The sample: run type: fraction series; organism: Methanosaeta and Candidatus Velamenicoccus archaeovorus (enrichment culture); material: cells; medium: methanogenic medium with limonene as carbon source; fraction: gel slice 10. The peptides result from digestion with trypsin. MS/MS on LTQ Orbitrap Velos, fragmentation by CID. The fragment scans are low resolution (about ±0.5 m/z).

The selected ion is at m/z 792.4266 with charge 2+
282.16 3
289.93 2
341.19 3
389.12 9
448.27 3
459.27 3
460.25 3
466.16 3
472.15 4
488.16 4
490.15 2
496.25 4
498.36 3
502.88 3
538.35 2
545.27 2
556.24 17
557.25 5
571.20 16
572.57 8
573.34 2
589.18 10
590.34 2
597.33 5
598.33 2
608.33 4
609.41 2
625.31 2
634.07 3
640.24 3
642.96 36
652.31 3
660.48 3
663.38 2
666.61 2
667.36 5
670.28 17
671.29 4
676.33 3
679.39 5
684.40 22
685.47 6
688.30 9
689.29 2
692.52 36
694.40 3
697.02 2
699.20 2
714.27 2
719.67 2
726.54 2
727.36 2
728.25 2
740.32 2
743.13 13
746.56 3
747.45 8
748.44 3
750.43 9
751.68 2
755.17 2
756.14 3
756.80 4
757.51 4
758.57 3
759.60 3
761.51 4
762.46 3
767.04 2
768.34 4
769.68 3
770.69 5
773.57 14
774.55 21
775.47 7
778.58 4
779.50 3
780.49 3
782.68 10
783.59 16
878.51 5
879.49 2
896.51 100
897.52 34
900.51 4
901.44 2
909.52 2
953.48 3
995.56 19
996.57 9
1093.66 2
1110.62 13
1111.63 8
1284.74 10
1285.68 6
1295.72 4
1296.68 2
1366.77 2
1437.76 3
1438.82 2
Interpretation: VTVC[+71.0371]DVPDKPGIAAK 0.99
Elemental formula: C69H118N18O22S
Mass error: -0.1 ppm
Matched intensity: 63%
Bonds covered: 11 of 14
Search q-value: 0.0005
Peaks accounted for:
459.27,y5
556.24,y6
684.40,y7
896.51,y9
995.56,y10
1110.62,y11
1284.74,y12
642.96,y12²⁺
692.52,y13²⁺
743.13,y14²⁺
589.18,b5
688.30,b6
900.51,b8
1295.72,b12
1437.76,b14
538.35,y6-H2O
667.36,y7-NH3
878.51,y9-H2O
282.16,b3-H2O
571.20,b5-H2O
670.28,b6-H2O
783.59,p-H2O²⁺
557.25,y6+i
590.34,b5+i
685.47,y7+i
689.29,b6+i
897.52,y9+i
901.44,b8+i
996.57,y10+i
1111.63,y11+i
1285.68,y12+i
1296.68,b12+i
1438.82,b14+i